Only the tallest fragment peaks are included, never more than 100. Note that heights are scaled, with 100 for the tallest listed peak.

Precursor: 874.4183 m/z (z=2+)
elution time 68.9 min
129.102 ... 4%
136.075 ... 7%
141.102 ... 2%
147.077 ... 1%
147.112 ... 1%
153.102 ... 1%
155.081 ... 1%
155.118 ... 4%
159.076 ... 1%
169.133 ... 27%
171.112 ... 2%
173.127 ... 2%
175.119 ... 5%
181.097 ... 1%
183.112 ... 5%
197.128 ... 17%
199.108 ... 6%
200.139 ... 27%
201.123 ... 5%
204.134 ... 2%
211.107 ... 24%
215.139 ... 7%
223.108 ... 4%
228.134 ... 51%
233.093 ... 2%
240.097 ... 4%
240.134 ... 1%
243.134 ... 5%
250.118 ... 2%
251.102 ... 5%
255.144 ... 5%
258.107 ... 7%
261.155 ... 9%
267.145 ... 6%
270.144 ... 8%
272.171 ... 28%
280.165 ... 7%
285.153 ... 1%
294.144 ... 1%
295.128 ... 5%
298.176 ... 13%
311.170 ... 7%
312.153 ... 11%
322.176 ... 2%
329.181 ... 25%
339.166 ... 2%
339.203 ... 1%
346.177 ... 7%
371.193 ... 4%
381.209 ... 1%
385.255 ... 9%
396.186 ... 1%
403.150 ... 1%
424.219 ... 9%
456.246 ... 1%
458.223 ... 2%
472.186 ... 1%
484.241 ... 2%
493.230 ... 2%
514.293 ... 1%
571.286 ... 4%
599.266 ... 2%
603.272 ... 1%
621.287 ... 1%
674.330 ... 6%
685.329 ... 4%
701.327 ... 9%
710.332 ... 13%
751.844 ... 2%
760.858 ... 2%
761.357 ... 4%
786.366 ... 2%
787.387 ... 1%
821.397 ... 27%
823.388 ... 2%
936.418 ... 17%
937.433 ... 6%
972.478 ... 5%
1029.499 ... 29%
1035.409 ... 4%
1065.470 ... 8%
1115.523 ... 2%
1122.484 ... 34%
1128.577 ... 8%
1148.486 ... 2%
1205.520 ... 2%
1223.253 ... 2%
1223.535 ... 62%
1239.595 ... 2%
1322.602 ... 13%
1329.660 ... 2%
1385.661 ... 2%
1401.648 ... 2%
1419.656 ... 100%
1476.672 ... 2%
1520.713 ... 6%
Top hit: NLTPVTGEDFC(+57.02)EIPR, 99%
Molecular formula: C75H118N20O26S
Theoretical neutral mass: 1746.8247 Da
Precursor mass error: -1.5 ppm
Matched intensity: 75%
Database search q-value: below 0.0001
Observed mass: 1746.822 Da
Annotation: y12 at 1419.66 | y10 at 1223.54 | b2 at 228.13 | y9 at 1122.48 | y2 at 272.17 | a2 at 200.14 | int(PV-CO) at 169.13 | y6 at 821.40 | b3 at 329.18 | b2-NH3 at 211.11 | int(PV) at 197.13 | y7 at 936.42 | y11 at 1322.60 | y12(2+) at 710.33 | int(TPV) at 298.18 | b3-NH3 at 312.15 | y3 at 385.26 | y12-H2O(2+) at 701.33 | y8 at 1065.47 | int(LT) at 215.14 | b3-H2O at 311.17 | int(TPV-H2O) at 280.17 | y13 at 1520.71 | int(TP) at 199.11 | y5 at 674.33 | int(EI) at 243.13 | y1 at 175.12 | int(VT) at 201.12 | int(VT-H2O) at 183.11 | y2-NH3 at 255.14 | int(PVTGED) at 599.27 | int(TP-CO) at 171.11 | y12-H2O at 1401.65 | y13-H2O(2+) at 751.84 | y10-H2O at 1205.52 | b13 at 1476.67 | int(PVTGE) at 484.24 | int(VT-CO) at 173.13 | y13(2+) at 760.86 | int(TP-H2O) at 181.10 | y4 at 514.29 | int(TG) at 159.08
Looks chimeric with: YSIEQVGVSTNFYGGK, 2+, precursor 874.92. Ions: y1 at 147.11 | y2 at 204.13 | b2 at 251.10 | y3 at 261.16 | y4 at 424.22 | b4 at 493.23 | y5 at 571.29 | b5 at 621.29 | y6 at 685.33 | y9 at 972.48 | y10 at 1029.50 | y13 at 1385.66

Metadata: Enzyme used for proteolysis: trypsin. Source instrument: Q Exactive.